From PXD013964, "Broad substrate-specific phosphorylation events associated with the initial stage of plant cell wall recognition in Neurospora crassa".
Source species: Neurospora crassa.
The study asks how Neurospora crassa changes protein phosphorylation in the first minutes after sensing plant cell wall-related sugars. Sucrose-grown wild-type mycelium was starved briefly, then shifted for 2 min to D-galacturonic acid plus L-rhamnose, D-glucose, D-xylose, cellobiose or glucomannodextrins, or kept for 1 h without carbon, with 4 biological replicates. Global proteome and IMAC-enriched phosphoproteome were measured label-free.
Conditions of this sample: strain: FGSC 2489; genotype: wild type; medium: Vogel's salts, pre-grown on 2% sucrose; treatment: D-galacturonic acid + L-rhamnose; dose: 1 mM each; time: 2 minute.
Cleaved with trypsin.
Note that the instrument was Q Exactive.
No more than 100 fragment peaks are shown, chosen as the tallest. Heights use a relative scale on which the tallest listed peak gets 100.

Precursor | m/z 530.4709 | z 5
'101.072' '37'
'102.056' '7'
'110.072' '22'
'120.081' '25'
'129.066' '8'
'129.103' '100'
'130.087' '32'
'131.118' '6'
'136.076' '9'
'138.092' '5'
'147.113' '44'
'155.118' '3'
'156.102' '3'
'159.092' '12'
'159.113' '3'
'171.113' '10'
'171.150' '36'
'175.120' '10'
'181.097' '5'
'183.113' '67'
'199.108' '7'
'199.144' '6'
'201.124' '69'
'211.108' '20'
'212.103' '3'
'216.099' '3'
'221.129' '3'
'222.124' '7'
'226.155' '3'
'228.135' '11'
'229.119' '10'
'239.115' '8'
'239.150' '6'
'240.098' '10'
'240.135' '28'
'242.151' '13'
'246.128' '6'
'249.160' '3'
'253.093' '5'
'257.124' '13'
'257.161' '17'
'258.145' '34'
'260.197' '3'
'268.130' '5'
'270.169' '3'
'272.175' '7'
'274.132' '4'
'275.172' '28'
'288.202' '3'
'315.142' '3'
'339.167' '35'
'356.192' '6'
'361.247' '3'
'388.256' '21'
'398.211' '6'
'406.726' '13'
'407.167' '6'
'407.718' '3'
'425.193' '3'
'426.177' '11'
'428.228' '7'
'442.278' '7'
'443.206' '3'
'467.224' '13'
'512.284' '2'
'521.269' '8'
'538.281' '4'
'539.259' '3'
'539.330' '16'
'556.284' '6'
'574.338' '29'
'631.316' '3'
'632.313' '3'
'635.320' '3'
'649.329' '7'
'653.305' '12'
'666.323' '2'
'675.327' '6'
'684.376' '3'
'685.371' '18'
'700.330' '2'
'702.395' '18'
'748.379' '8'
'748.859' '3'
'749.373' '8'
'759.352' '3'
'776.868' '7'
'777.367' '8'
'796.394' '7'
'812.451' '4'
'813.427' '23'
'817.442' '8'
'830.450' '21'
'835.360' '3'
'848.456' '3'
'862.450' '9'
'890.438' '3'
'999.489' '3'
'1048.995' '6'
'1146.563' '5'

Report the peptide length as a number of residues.
23 residues long.

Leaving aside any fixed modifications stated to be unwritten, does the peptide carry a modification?
Yes. To be listed: carbamidomethylation on C20.

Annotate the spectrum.
147.113	y1
260.197	y2
361.247	y3
521.269	y4
649.329	y5
862.450	y7
999.489	y8
1146.563	y9
776.868	y13 2+
890.438	y15 2+
199.144	b2
129.103	y1-H2O
130.087	y1-NH3
631.316	y5-H2O
632.313	y5-NH3
685.371	b13-H2O 2+
171.150	a2
101.072	Imm-Q
102.056	Imm-E
110.072	Imm-H
120.081	Imm-F
777.367	y13 2+ M+1

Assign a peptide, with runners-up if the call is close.
VVEKPTSQNLGPHDFHNVQC[+57.0215]TIK (firm)

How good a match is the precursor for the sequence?
The expected m/z is 530.4708, making the error +0.2 ppm.

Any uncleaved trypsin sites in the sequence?
Zero.